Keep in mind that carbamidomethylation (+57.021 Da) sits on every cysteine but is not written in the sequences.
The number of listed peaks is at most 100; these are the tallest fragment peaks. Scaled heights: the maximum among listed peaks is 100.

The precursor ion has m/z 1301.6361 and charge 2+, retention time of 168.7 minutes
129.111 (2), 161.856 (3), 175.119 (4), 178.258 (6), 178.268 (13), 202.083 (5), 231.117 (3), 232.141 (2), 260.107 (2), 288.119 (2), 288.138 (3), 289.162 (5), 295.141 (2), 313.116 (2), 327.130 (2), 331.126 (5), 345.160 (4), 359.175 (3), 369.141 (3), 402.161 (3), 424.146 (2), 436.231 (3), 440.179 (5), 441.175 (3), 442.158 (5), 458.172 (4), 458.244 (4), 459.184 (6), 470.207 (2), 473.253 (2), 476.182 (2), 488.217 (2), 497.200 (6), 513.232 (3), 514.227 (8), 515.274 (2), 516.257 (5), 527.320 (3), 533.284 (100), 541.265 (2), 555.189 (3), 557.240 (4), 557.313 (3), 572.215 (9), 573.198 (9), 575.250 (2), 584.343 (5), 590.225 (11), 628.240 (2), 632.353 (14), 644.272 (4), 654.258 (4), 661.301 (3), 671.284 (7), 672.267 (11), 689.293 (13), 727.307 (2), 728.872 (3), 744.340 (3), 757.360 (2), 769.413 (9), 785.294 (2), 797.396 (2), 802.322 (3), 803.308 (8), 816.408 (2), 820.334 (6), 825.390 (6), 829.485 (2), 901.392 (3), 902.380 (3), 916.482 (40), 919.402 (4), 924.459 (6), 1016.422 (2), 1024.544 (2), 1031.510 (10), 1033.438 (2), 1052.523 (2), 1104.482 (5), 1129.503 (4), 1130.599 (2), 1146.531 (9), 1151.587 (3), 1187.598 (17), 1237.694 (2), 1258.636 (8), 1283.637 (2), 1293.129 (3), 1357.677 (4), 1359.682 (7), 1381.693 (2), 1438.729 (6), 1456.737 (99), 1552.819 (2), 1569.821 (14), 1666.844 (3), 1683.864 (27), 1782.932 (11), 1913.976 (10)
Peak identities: 175.12 is y1 +R; 232.14 is y2 +G; 289.16 is y3 +G; 436.23 is y4 +F; 533.28 is y5 +P; 632.35 is y6 +V; 769.41 is y7 +H; 916.48 is y8 +F; 1031.51 is y9 +D; 1187.60 is y11 +GV; 1258.64 is y12 +A; 1359.68 is y13 +T; 1456.74 is y14 +P; 728.87 is y14^2; 1569.82 is y15 +L; 1683.86 is y16 +N; 1782.93 is y17 +V; 1913.98 is y18 +M; 202.08 is b2 +NS; 331.13 is b3 +E; 402.16 is b4 +A; 459.18 is b5 +G; 590.23 is b6 +M; 689.29 is b7 +V; 820.33 is b8 +M; 919.40 is b9 +V; 1033.44 is b10 +N; 1146.53 is b11 +L; 516.26 is y5-NH3; 1438.73 is y14-H2O; 1666.84 is y16-NH3; 313.12 is b3-H2O; 441.18 is b5-H2O; 442.16 is b5-NH3; 572.22 is b6-H2O; 573.20 is b6-NH3; 671.28 is b7-H2O; 672.27 is b7-NH3; 802.32 is b8-H2O; 803.31 is b8-NH3; 901.39 is b9-H2O; 902.38 is b9-NH3; 1016.42 is b10-NH3; 1129.50 is b11-NH3; 661.30 is a7; 1293.13 is precursor-NH3^2; 231.12 is int MV; 260.11 is int AGM; 288.12 is int SEA; 288.14 is int GMV; 345.16 is int MVN; 359.18 is int AGMV; 458.24 is int MVNL; 541.27 is int PTAGVD
Proposed peptide: NSEAGMVMVNLPTAGVDFHVPFGGR (99%)
PTMs: none | Elemental formula: C114H176N32O34S2 | Theoretical neutral mass: 2601.2468 Da | Precursor mass error: +4.2 ppm | Intensity explained: 79% | Bond coverage: 22 of 24 | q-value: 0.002 | Protein: Probable aldehyde dehydrogenase protein (RHE_CH03161, Q2K5F9) | Position in protein: 425-449 | Precursor neutral mass: 2601.258 Da | Order taken from the database: N1-S2, G15-V16

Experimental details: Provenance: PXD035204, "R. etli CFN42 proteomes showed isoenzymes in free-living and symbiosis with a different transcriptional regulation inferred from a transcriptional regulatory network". Material from Rhizobium etli CFN 42 was analysed. Experimental condition: strain: CFN42; material: free-living cells; setting: free-living culture; time: 6 h growth; medium: minimal medium with ammonium chloride and succinate. Protease: trypsin. Mass spectrometer: LTQ. Fragmentation method: HCD.